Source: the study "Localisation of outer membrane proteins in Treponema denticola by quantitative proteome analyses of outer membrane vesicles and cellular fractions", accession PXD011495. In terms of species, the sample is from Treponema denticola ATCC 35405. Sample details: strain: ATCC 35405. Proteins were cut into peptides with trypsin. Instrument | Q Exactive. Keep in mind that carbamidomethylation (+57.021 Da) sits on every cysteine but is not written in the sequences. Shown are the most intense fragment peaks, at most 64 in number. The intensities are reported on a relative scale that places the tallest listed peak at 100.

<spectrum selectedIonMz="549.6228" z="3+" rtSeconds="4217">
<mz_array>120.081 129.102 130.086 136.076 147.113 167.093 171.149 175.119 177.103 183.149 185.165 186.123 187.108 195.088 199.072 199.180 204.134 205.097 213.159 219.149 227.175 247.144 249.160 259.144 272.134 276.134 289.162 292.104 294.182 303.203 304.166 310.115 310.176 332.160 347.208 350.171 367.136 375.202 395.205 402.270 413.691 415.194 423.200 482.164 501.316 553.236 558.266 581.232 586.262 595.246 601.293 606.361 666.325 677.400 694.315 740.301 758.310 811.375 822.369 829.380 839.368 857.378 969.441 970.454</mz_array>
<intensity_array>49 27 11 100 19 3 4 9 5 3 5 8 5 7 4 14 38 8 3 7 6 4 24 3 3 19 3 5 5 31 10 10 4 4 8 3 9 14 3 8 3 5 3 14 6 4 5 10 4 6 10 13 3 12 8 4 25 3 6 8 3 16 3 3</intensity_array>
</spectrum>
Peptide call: YLN(+0.98)GHGDVIAGFVVGK, probability 95%
Theoretical neutral mass: 1645.8464 Da; Precursor mass error: +0.1 ppm; Backbone bonds with an ion: 9 of 15; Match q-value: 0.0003; Protein match: L-methionine gamma-lyase (megL, Q73KL7); Species: Treponema denticola; Stretches of unproven order: Y1-H5, G6-D7, G11-F12
Fragment assignments:
147.113 → y1
204.134 → y2
303.203 → y3
402.270 → y4
606.361 → y6
677.400 → y7
586.262 → b5
758.310 → b7
857.378 → b8
970.454 → b9
129.102 → y1-18
130.086 → y1-17
186.123 → y2-18
187.108 → y2-17
259.144 → b2-18
740.301 → b7-18
839.368 → b8-18
249.160 → a2
558.266 → a5
829.380 → a8
167.093 → int GH-28
177.103 → int GF-28
185.165 → int VI-28
195.088 → int GH
205.097 → int GF
213.159 → int VI
219.149 → int FV-28
247.144 → int FV
276.134 → int AGF
304.166 → int GFV
310.115 → int N(+0.98)GH
367.136 → int N(+0.98)GHG
375.202 → int AGFV
423.200 → int LN(+0.98)GH
120.081 → immonium F
136.076 → immonium Y